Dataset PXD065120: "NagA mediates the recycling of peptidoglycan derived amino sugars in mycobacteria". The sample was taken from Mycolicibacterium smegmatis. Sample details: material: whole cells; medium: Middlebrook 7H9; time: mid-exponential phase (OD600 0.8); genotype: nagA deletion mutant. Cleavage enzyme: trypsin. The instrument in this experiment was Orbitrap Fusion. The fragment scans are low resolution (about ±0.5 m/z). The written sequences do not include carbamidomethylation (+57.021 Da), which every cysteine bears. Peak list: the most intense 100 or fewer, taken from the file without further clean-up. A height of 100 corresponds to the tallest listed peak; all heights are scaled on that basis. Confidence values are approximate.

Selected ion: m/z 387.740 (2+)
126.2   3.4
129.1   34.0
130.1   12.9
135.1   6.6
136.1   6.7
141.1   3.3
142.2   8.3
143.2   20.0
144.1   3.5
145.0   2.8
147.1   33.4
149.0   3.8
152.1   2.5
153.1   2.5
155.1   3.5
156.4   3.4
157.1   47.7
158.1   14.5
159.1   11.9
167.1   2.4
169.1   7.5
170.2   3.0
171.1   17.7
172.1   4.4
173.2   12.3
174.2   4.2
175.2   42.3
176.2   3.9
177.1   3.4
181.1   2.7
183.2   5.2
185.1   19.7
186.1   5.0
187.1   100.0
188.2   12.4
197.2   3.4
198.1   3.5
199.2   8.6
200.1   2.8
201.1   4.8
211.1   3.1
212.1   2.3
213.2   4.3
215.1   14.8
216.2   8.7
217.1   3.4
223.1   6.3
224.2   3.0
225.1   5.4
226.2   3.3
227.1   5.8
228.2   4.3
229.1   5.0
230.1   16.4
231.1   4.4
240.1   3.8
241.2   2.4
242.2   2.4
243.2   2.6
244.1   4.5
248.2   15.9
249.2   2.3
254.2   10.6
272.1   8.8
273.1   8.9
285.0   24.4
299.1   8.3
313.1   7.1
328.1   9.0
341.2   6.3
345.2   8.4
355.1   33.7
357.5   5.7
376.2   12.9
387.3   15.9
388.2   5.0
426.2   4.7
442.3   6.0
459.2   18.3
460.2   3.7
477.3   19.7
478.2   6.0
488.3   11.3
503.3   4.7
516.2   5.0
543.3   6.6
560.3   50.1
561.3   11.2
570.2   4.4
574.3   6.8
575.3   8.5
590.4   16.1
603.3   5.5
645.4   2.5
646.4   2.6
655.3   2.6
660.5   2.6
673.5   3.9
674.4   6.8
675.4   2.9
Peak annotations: 147.1 (y1); 248.2 (y2); 376.2 (y4); 477.3 (y5); 590.4 (y6); 185.1 (b2); 129.1 (y1-H2O); 459.2 (y5-H2O); 167.1 (b2-H2O); 157.1 (a2); 478.2 (y5 M+1)
Possible identities:
* ALITGATK (probable)
Modifications: none
Monoisotopic mass: 773.4647 Da
Bonds covered: 5 of 7
Taxon: Mycolicibacterium smegmatis
Order not shown by the fragments: A1-L2, G5-A6